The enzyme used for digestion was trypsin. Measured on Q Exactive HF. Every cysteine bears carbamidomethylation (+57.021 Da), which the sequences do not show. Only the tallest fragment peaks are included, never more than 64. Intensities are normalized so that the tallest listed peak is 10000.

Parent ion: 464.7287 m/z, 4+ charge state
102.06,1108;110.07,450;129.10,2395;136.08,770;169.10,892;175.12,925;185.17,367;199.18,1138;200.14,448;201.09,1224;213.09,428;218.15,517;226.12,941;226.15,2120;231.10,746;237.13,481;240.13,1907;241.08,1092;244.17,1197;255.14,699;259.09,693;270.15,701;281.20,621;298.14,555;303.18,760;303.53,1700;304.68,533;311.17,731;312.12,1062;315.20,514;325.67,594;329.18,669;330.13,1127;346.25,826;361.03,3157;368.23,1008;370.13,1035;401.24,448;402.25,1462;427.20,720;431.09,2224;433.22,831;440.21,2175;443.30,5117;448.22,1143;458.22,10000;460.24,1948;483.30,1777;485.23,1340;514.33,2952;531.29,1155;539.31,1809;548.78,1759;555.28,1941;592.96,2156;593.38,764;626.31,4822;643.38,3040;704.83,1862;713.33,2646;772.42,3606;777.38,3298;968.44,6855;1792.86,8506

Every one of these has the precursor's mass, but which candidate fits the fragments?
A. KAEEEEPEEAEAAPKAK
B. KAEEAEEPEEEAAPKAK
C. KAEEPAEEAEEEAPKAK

C

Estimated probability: 0.99
Fragment annotation: 458.22 b4, 443.30 y4, 626.31 b6, 772.42 y7, 643.38 y6, 514.33 y5, 129.10 y1-H2O, 440.21 b4-H2O, 555.28 b5, 330.13 int(AEE), 102.06 imm(E), 312.12 int(AEE-H2O), 368.23 int(APKA), 346.25 y3, 311.17 b3-H2O, 329.18 b3, 298.14 int(EPA), 218.15 y2, 200.14 b2